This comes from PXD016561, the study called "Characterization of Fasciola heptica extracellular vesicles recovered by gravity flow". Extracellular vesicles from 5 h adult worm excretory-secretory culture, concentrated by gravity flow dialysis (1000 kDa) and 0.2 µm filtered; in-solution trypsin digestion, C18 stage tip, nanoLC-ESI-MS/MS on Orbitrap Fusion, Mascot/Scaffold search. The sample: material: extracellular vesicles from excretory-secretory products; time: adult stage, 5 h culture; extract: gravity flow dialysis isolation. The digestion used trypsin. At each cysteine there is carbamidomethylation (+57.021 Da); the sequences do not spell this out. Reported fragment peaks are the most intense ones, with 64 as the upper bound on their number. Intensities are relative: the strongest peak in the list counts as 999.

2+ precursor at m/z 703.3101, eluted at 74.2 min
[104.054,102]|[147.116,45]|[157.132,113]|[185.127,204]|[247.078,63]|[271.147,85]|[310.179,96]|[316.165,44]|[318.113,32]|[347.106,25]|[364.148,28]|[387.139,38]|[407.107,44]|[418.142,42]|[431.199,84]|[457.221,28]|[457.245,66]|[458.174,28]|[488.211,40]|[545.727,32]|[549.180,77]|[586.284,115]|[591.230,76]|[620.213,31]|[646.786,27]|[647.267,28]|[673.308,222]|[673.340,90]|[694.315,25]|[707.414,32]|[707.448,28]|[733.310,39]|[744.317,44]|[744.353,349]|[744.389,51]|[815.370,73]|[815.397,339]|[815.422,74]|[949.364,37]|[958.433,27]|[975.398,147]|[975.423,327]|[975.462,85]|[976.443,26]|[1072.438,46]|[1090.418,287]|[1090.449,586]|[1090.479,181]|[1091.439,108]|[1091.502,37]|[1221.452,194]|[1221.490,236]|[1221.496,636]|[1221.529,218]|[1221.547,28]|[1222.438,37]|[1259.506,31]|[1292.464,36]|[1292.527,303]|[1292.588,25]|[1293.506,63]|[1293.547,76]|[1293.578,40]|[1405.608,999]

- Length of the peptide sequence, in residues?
  Residue count: 12.

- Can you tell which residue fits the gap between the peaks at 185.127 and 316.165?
  A difference of 131.038 is observed; it matches methionine (M), residue mass 131.040.

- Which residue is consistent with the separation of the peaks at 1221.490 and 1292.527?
  The step is 71.037; alanine (A) has residue mass 71.037 and matches it.

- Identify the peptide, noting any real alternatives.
  IAMDCAASEFYK - confident, 99%

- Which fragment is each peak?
  m/z 1405.608: precursor
m/z 1090.449: y9
m/z 744.353: y6
m/z 815.397: y7
m/z 975.423: y8
m/z 1292.527: y11
m/z 1221.490: y10
m/z 673.308: y5
m/z 185.127: b2
m/z 586.284: y4
m/z 157.132: a2
m/z 104.054: immonium M
m/z 310.179: y2
m/z 431.199: b4
m/z 591.230: b5
m/z 457.245: y3
m/z 1072.438: y9-H2O
m/z 316.165: b3
m/z 407.107: internal MDC
m/z 488.211: y8²⁺
m/z 733.310: b7
m/z 949.364: b9
m/z 318.113: internal AMD
m/z 545.727: y9²⁺
m/z 1259.506: b11
m/z 364.148: internal SEF
m/z 694.315: precursor-H2O²⁺

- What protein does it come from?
  Enolase (ENO, Q27655), residues 241 to 252.

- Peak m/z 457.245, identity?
  At m/z 457.245 the ion is y3, which denotes the last 3 residues (FYK), charge 1+.